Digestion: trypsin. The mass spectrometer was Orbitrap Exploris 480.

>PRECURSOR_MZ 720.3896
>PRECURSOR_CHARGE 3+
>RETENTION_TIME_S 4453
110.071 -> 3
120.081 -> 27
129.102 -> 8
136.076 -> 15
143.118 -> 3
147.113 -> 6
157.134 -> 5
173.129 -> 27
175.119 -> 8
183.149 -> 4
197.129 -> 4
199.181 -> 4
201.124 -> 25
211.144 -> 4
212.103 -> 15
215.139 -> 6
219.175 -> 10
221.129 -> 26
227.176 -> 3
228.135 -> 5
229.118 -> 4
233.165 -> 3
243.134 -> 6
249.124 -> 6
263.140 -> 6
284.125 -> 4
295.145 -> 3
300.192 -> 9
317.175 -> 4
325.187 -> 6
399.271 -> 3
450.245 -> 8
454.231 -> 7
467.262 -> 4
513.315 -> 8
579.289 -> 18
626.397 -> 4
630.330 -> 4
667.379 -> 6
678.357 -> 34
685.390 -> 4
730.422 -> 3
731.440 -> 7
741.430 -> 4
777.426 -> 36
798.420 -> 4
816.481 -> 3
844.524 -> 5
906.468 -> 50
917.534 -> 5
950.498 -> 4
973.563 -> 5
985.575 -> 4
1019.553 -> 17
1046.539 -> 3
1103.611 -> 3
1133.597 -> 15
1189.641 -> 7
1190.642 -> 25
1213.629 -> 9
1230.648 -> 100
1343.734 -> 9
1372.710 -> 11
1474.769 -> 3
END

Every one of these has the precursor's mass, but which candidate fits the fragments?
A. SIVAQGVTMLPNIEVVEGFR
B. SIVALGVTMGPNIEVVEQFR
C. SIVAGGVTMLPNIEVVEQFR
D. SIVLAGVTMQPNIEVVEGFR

Candidate C.

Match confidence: 99%
Annotation:
1230.648  y(10)
906.468  y(7)
777.426  y(6)
678.357  y(5)
173.129  a(2)
120.081  F immonium
201.124  b(2)
579.289  y(4)
1019.553  y(8)
1133.597  y(9)
212.103  internal-PN
1213.629  y(10)-NH3
1343.734  y(11)
300.192  b(3)
450.245  y(3)
175.119  y(1)
454.231  internal-PNIE
215.139  internal-IE-CO
325.187  internal-LPN
667.379  b(8)-H2O
243.134  internal-IE
228.135  internal-NI
798.420  b(9)-H2O
229.118  internal-EV
183.149  internal-LP-CO
685.390  b(8)
211.144  internal-LP
467.262  b(6)-H2O
1474.769  y(12)